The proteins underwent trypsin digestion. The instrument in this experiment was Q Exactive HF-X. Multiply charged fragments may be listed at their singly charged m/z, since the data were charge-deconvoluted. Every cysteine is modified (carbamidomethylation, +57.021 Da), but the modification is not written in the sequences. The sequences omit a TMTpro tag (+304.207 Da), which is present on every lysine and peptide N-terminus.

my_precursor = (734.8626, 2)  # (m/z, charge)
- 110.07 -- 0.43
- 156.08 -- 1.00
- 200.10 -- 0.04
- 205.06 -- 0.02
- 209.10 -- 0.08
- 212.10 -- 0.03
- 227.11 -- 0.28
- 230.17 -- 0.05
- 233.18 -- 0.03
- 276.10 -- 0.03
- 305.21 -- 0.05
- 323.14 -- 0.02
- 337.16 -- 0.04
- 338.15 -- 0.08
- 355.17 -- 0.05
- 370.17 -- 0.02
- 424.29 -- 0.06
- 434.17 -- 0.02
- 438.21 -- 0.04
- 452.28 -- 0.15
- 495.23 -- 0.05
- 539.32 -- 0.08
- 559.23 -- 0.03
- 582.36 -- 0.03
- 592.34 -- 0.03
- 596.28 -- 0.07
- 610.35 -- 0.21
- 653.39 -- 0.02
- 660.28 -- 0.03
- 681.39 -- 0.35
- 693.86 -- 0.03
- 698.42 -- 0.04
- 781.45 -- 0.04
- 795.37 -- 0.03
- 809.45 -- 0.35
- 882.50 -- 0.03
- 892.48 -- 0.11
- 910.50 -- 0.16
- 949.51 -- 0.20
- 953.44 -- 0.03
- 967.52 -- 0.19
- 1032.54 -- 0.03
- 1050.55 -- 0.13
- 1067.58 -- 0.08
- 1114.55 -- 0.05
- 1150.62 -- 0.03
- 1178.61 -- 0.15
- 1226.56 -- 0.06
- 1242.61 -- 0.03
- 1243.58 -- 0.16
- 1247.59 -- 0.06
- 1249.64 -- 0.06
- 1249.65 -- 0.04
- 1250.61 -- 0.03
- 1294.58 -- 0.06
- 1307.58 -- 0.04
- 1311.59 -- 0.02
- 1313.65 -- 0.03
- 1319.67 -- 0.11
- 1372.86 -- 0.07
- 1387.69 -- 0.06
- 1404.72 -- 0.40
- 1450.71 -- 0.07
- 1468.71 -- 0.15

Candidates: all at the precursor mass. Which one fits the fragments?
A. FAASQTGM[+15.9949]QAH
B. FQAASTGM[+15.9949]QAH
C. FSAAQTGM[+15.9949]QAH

FSAAQTGM[+15.9949]QAH, option C. In terms of matched b and y ions, the counts are 13 for A, 12 for B and 15 for C.

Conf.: 0.99
Fragment matches:
  156.08 y(1)+
  227.11 y(2)+
  355.17 y(3)+
  559.23 y(5)+
  660.28 y(6)+
  452.28 b(1)+
  539.32 b(2)+
  610.35 b(3)+
  681.39 b(4)+
  809.45 b(5)+
  910.50 b(6)+
  967.52 b(7)+
  1114.55 b(8)+
  1242.61 b(9)+
  1313.65 b(10)+
  209.10 y(2)-H2O+
  337.16 y(3)-H2O+
  338.15 y(3)-NH3+
  438.21 y(4)-CH4SO+
  495.23 y(5)-CH4SO+
  596.28 y(6)-CH4SO+
  795.37 y(8)-CH4SO+
  953.44 y(10)-CH4SO+
  592.34 b(3)-H2O+
  892.48 b(6)-H2O+
  949.51 b(7)-H2O+
  1050.55 b(8)-CH4SO+
  1178.61 b(9)-CH4SO+
  1249.65 b(10)-CH4SO+
  424.29 a(1)+
  582.36 a(3)+
  653.39 a(4)+
  781.45 a(5)+
  882.50 a(6)+
  1468.71 precursor+
  200.10 int(AQ)
  205.06 int(GM[+15.9949])
  276.10 int(M[+15.9949]Q)
  434.17 int(QTGM[+15.9949])
  110.07 immonium H
  305.21 cleaved tag